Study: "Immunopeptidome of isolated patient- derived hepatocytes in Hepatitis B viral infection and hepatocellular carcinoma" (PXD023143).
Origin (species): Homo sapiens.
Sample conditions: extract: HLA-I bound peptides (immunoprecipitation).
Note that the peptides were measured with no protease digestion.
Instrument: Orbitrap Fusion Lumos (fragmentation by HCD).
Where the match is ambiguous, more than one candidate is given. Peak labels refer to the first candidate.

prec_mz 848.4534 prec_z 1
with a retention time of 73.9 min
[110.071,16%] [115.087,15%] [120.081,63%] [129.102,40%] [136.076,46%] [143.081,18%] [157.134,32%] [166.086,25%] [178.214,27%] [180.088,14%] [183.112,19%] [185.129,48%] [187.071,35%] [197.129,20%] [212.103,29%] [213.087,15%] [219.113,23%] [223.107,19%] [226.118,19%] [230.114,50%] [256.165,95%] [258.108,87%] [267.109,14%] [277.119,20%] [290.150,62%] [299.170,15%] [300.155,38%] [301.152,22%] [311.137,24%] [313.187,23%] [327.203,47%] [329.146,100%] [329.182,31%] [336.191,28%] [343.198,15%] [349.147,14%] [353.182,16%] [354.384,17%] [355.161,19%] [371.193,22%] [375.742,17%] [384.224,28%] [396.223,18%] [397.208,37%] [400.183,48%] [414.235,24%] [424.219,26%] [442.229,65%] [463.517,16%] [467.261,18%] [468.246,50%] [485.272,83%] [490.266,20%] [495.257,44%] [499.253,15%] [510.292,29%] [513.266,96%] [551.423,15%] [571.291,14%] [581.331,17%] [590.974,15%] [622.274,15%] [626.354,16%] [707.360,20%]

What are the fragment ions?
166.086 y1
223.107 y2
336.191 y3
185.129 b2
256.165 b3
327.203 b4
384.224 b5
513.266 b6
626.354 b7
495.257 b6-18
157.134 a2
485.272 a6
258.108 internal AGE
300.155 internal GEI
313.187 internal LAAG
329.146 internal AAGE
371.193 internal AGEI
120.081 Imm-F

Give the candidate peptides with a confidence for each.
ALAAGEIGF
ID confidence: 0.99
Competing matches: n/a

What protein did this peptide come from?
Vacuolar protein sorting-associated protein 35 (VPS35, Q96QK1), residues 588 to 596.

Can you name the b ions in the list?
b2, b3, b4, b5, b6 and b7.

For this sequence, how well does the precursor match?
m/z (calc) = 848.4512; error = +2.5 ppm.

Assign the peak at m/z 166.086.
The ion y1 gives the peak at m/z 166.086; it corresponds to the last residue (F), charge 1+.